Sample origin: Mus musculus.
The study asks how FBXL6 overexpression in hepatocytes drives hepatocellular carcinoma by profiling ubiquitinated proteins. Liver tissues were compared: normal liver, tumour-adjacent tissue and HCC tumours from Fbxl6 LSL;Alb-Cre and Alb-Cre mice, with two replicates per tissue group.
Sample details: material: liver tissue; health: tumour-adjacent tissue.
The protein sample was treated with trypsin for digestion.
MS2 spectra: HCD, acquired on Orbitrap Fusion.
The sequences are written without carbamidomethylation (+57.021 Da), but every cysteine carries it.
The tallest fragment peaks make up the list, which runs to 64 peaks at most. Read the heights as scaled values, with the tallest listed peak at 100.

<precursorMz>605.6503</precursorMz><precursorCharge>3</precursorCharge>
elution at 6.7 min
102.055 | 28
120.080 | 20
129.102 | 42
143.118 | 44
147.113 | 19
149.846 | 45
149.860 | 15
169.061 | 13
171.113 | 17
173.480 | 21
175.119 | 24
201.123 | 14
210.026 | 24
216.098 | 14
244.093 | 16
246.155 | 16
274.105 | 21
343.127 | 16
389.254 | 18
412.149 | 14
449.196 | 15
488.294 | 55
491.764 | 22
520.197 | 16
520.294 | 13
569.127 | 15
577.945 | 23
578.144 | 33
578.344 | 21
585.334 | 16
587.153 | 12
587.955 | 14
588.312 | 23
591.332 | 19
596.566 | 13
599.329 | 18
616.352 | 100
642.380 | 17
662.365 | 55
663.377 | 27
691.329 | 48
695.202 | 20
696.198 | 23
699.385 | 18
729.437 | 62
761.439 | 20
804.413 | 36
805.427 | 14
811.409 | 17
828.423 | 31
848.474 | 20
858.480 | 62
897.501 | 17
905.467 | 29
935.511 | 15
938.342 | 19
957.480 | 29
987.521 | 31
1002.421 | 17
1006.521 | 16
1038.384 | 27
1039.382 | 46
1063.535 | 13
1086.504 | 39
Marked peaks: 175.119: y1; 246.155: y2; 488.294: y3; 616.352: y4; 729.437: y5; 858.480: y6; 987.521: y7; 585.334: b5; 699.385: b6; 828.423: b7; 1086.504: b9; 599.329: y4-17; 102.055: immonium E
Possible sequences:
1) KSQLQNEEELQK(gg)AR, almost certain, 99%
Modifications: a diglycine remnant of ubiquitin on K12
Formula: C74H127N25O28
Calculated monoisotopic mass: 1813.9282 Da
Taxon: Mus musculus
Precursor neutral mass: 1813.929 Da